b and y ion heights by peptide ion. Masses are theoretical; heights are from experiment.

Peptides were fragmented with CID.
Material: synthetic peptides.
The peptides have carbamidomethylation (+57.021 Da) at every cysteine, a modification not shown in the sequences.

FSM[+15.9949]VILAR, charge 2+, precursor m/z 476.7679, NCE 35
359.2401 100 [y3] | 571.3926 79 [y5]
718.4280 54 [y6] | 472.3242 32 [y4]
382.1431 28 [b3] | 403.2336 24 [y7++]
246.1561 23 [y2] | 594.2956 23 [b5]
235.1077 19 [b2] | 805.4600 17 [y7]
707.3796 12 [b6] | 175.1190 11 [y1]
778.4167 7 [b7] | 481.2115 6 [b4]
236.6657 2 [y4++]

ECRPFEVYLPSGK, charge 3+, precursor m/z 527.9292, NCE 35
664.3665 100 [y6] | 388.2191 68 [y4]
501.3031 43 [y5] | 763.4349 27 [y7]
459.7105 25 [b7++] | 382.2211 23 [y7++]
332.6869 18 [y6++] | 446.1816 9 [b3]
597.7842 8 [b9++] | 410.1763 7 [b6++]
541.2422 7 [b8++] | 819.3454 6 [b6]
646.8535 5 [y11++] | 918.4138 4 [b7]
251.1552 3 [y5++] | 690.3028 3 [b5]
892.4775 3 [y8] | 272.1208 2 [b4++]
568.8030 2 [y10++] | 291.1663 1 [y3]
726.8688 1 [y12++]

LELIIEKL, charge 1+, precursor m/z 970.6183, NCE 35
839.5237 100 [b7] | 469.3021 97 [b4]
711.4287 82 [b6] | 356.2180 61 [b3]
728.4916 58 [y6] | 582.3861 50 [b5]
502.3235 37 [y4] | 857.5342 34 [y7]
615.4076 15 [y5] | 389.2395 11 [y3]

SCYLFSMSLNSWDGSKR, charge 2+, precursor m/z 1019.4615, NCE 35
1149.5647 100 [y10] | 447.2674 75 [y4]
976.3903 70 [b8] | 1367.6372 70 [y12]
949.4486 65 [y8] | 531.7700 50 [y9++]
835.4057 45 [y7] | 895.9302 40 [y15++]
757.8564 35 [y13++] | 758.3178 35 [b6]
1062.5327 35 [y9] | 411.1333 30 [b3]
814.3985 30 [y14++] | 1280.6052 30 [y11]
1514.7057 30 [y13] | 748.3737 25 [y6]
562.2944 20 [y5] | 889.3583 20 [b7]
975.9455 20 [y16++] | 390.2459 15 [y3]
524.2173 15 [b4] | 932.4056 15 [b16++]
671.2858 10 [b5] | 1203.5173 10 [b10]
1290.5493 10 [b11] | 1591.6555 10 [b13]
575.2860 5 [y10++] | 684.3223 5 [y12++]
1627.7897 5 [y14]

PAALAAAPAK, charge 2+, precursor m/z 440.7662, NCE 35
712.4352 100 [y8] | 528.3140 88 [y6]
641.3981 41 [y7] | 240.1343 40 [b3]
457.2769 38 [y5] | 169.0972 33 [b2]
353.2183 32 [b4] | 783.4723 26 [y9]
424.2554 24 [b5] | 315.2027 22 [y3]
386.2398 19 [y4] | 495.2926 15 [b6]
566.3297 13 [b7] | 734.4196 5 [b9]
147.1128 2 [y1] | 218.1499 1 [y2]
663.3824 1 [b8]

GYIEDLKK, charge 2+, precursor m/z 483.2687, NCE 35
745.4454 100 [y6] | 632.3614 93 [y5]
373.2263 74 [y6++] | 221.0921 32 [b2]
503.3188 27 [y4] | 388.2918 21 [y3]
454.7580 16 [y7++] | 334.1761 12 [b3]
691.3297 12 [b6] | 410.2160 7 [b7++]
578.2457 7 [b5] | 463.2187 5 [b4]
147.1128 4 [y1] | 275.2078 4 [y2]
819.4247 2 [b7]

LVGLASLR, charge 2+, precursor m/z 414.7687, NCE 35
616.3777 100 [y6] | 213.1598 35 [b2]
446.2722 25 [y4] | 383.2653 13 [b4]
375.2350 9 [y3] | 454.3024 5 [b5]
270.1812 4 [b3] | 175.1190 2 [y1]
288.2030 2 [y2] | 358.2267 2 [y7++]
559.3562 2 [y5] | 715.4461 2 [y7]

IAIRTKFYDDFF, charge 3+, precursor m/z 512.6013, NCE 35
685.8588 100 [b11++] | 676.3377 19 [y10++]
491.2213 13 [y7++] | 166.0863 11 [y1]
612.3246 10 [b10++] | 711.8563 7 [y11++]
454.3136 6 [b4] | 497.2976 6 [b8++]
683.4563 6 [b6] | 555.3613 3 [b5]
185.1284 2 [b2] | 313.1547 2 [y2]
554.8111 1 [b9++]

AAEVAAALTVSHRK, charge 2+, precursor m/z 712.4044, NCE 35
639.3517 100 [b13++] | 727.4210 97 [y6]
840.5050 97 [y7] | 527.3049 96 [y4]
911.5421 96 [y8] | 982.5792 84 [y9]
626.3733 64 [y5] | 1053.6163 62 [y10]
697.3879 61 [b8] | 584.3038 53 [b7]
576.8460 51 [y11++] | 641.3673 45 [y12++]
676.8859 35 [y13++] | 513.2667 31 [b6]
440.2728 22 [y3] | 442.2296 20 [b5]
371.1925 19 [b4] | 491.7932 19 [y9++]
272.1241 18 [b3] | 798.4356 16 [b9]
1277.6960 11 [b13] | 303.2139 9 [y2]
456.2747 8 [y8++] | 984.5360 7 [b11]
1152.6848 7 [y11] | 561.3011 4 [b12++]
897.5040 4 [b10] | 1121.5950 4 [b12]
420.7561 3 [y7++]

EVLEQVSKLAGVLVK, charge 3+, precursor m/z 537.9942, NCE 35
515.3552 100 [y5] | 586.3923 39 [y6]
692.4321 32 [y13++] | 635.8901 29 [y12++]
571.3688 21 [y11++] | 699.4763 20 [y7]
457.8053 14 [y9++] | 507.3395 11 [y10++]
458.3337 9 [y4] | 414.2893 6 [y8++]
513.7951 5 [b9++] | 246.1812 4 [y2]
293.6998 4 [y6++] | 359.2653 4 [y3]
627.3586 4 [b12++] | 350.2418 3 [y7++]
683.9006 3 [b13++] | 229.1183 2 [b2]
549.3137 2 [b10++] | 733.4349 2 [b14++]
913.4989 2 [b8] | 914.6033 1 [y9]

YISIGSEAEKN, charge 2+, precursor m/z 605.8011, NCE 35
934.4476 100 [y9] | 734.3315 40 [y7]
277.1547 23 [b2] | 1078.5415 20 [b10]
539.7744 15 [b10++] | 847.4156 12 [y8]
950.4465 11 [b9] | 677.3101 9 [y6]
364.1867 7 [b3] | 261.1557 6 [y2]
461.2354 6 [y4] | 467.7274 5 [y9++]
477.2708 4 [b4] | 590.2780 4 [y5]
390.1983 3 [y3] | 534.2922 3 [b5]
821.4039 3 [b8] | 524.2695 2 [y10++]
621.3243 2 [b6] | 750.3668 2 [b7]
367.6694 1 [y7++] | 1047.5317 1 [y10]

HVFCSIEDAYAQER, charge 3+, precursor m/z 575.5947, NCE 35
666.3206 100 [y5] | 503.2572 96 [y4]
530.2318 84 [b9++] | 611.7635 76 [b10++]
647.2820 63 [b11++] | 432.2201 46 [y3]
494.7133 41 [b8++] | 744.3497 38 [b6]
1059.4564 32 [b9] | 437.1998 21 [b7++]
852.3846 21 [y7] | 491.2173 20 [y8++]
775.8326 20 [b13++] | 981.4272 20 [y8]
304.1616 17 [y2] | 711.3113 17 [b12++]
333.6639 15 [y5++] | 372.6785 15 [b6++]
988.4193 15 [b8] | 631.2657 14 [b5]
737.3577 13 [y6] | 426.6960 11 [y7++]
873.3923 10 [b7] | 316.1365 7 [b5++]
544.2336 7 [b4] | 547.7593 5 [y9++]
369.1825 4 [y6++] | 175.1190 3 [y1]
384.2030 2 [b3] | 1222.5198 2 [b10]
237.1346 1 [b2]